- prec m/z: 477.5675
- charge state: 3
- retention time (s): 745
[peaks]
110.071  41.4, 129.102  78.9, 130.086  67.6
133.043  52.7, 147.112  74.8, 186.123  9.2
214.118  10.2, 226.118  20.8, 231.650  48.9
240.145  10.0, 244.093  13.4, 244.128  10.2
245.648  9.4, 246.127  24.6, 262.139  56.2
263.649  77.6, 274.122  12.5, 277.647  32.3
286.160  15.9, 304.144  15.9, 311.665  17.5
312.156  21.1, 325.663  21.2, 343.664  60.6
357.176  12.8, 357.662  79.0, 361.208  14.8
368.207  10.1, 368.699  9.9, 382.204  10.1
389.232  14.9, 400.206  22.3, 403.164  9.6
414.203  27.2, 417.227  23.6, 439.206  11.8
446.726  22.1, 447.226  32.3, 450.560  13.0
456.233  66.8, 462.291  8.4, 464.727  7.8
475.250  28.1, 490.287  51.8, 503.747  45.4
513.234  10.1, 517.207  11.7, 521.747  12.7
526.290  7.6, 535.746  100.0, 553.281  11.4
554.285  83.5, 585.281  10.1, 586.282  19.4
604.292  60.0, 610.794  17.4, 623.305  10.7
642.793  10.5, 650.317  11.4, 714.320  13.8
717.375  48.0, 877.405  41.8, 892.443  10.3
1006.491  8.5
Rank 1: M[Oxidation]RIHC[Carbamidomethyl]LENVDK
Confidence: 0.99
Competing matches: none
Theoretical neutral mass: 1429.6806 Da; Observed mass: 1429.681 Da
Peak labels:
* 147.11 = y1
* 262.14 = y2
* 361.21 = y3
* 475.25 = y4
* 604.29 = y5
* 717.38 = y6
* 877.41 = y7
* 439.21 = y7(2+)
* 304.14 = b2
* 417.23 = b3
* 554.29 = b4
* 277.65 = b4(2+)
* 714.32 = b5
* 357.66 = b5(2+)
* 414.20 = b6(2+)
* 535.75 = b8(2+)
* 585.28 = b9(2+)
* 642.79 = b10(2+)
* 129.10 = y1-H2O
* 130.09 = y1-NH3
* 244.13 = y2-H2O
* 586.28 = y5-H2O
* 240.15 = b2-CH4SO
* 490.29 = b4-CH4SO
* 650.32 = b5-CH4SO
* 892.44 = b7-CH4SO
* 1006.49 = b8-CH4SO
* 389.23 = a3
* 526.29 = a4
* 456.23 = p-CH4SO(3+)
* 186.12 = internal-NV-CO
* 214.12 = internal-NV
* 244.09 = internal-EN
* 246.13 = internal-C[Carbamidomethyl]L-CO
* 274.12 = internal-C[Carbamidomethyl]L
* 357.18 = internal-LEN
* 403.16 = internal-C[Carbamidomethyl]LE
* 517.21 = internal-C[Carbamidomethyl]LEN
* 110.07 = immonium H
* 133.04 = immonium C(cam)

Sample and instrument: Species: Homo sapiens. The proteins underwent trypsin digestion. Acquisition: HCD on Q Exactive.